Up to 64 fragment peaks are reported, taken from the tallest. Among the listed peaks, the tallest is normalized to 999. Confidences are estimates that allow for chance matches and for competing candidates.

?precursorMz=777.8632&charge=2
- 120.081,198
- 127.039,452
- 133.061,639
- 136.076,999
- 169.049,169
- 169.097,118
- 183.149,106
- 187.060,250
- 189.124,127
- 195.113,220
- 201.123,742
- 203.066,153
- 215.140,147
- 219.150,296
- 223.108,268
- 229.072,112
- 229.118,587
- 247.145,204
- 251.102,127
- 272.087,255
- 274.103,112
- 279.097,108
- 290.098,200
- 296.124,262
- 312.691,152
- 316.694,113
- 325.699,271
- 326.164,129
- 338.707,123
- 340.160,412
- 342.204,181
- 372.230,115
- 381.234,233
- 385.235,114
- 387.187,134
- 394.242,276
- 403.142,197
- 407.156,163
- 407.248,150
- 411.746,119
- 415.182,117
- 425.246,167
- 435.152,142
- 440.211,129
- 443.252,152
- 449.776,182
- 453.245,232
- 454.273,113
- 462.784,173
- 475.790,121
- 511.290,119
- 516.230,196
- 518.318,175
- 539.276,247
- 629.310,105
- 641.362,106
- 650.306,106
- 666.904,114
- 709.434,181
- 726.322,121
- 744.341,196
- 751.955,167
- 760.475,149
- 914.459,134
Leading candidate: DILTGDEIISDSYN (highly likely)
Molecular formula: C66H103N15O28
Calculated mass: 1553.7097 Da
Precursor mass error: +1.4 ppm
Matched intensity: 35%
Bond coverage: 6 of 13
Precursor neutral mass: 1553.712 Da
Specificity: one end was not made by the enzyme
Order not shown by the fragments: D1-I2, G5-E7, I8-S12
Ions assigned: 133.061: y1, 136.076: imm(Y), 201.123: a2, 229.118: b2, 272.087: internal SDS-H2O, 274.103: internal TGD, 279.097: y2-NH3, 290.098: internal SDS, 296.124: y2, 342.204: b3, 387.187: internal LTGD, 415.182: internal GDEI, 443.252: b4, 744.341: b7

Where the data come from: Live conidia washed in ammonium bicarbonate, shaved with trypsin for 5 min, filtered and dried; secreted proteins purified by C4 SPE and digested. Nano-RSLC C18 reversed-phase, Q Exactive Plus/HF, positive mode, Top10 DDA with HCD. The sample: organism: Alternaria alternata; material: resting conidia. The proteins underwent trypsin digestion.